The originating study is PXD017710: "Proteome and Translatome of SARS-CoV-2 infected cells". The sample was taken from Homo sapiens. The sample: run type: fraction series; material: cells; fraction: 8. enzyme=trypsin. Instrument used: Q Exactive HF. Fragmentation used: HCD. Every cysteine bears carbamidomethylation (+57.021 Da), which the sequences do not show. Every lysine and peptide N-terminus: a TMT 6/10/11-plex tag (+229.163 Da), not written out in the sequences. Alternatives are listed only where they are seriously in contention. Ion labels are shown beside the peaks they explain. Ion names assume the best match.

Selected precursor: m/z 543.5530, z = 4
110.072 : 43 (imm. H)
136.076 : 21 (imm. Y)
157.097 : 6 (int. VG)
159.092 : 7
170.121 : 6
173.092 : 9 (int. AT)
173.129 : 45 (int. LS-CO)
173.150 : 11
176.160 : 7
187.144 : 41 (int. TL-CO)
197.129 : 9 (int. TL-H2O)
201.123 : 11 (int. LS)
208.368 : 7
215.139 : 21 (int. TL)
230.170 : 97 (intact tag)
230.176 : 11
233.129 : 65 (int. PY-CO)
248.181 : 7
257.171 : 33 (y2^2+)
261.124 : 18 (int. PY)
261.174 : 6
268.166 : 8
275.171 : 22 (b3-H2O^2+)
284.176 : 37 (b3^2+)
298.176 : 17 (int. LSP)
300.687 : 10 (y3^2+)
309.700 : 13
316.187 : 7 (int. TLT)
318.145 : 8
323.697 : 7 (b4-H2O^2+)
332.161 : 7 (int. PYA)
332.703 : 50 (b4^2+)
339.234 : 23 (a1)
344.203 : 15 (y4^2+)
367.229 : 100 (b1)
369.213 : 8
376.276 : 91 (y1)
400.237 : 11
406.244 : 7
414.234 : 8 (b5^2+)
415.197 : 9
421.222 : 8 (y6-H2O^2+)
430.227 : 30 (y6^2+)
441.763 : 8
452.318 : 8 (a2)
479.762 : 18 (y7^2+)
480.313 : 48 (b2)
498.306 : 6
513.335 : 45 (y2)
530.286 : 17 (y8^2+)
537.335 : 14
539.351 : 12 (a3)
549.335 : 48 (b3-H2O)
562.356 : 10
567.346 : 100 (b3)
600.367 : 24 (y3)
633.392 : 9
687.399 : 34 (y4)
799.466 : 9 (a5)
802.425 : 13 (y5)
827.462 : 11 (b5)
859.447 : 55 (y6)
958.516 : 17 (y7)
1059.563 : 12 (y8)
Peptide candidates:
  HLSPYATLTVGDSSHK [secure]
Mods: only the fixed ones
Mass error: +1.9 ppm
Bond coverage: 13 of 15
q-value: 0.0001
Protein: Extended synaptotagmin-1 (ESYT1, Q9BSJ8)
Residues: 818-833
Residues the ladder does not order: A6-L8